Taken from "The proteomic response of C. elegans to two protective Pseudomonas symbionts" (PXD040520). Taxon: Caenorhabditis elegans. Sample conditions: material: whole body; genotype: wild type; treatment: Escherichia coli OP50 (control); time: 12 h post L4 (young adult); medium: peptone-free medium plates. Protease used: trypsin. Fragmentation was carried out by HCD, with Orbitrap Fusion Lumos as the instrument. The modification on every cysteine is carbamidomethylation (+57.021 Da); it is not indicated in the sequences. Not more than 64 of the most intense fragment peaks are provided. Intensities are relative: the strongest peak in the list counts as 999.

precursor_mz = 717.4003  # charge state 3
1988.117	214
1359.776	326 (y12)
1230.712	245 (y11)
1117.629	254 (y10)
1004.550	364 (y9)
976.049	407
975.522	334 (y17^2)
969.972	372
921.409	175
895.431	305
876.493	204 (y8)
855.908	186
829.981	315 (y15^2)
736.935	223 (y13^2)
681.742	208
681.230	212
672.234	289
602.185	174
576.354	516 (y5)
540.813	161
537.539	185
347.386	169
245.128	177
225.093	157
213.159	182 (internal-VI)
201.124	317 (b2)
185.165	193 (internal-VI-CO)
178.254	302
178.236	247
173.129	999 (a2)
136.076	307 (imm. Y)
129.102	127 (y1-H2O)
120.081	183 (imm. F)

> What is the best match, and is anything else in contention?
TVYQSVIELLQNVSPGFKK
Chance of being right: 99%

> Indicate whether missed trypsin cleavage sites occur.
No cut occurred after K18, so the count is 1.

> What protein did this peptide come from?
Clustered mitochondria protein homolog (clu-1, P34466), residues 272 to 290.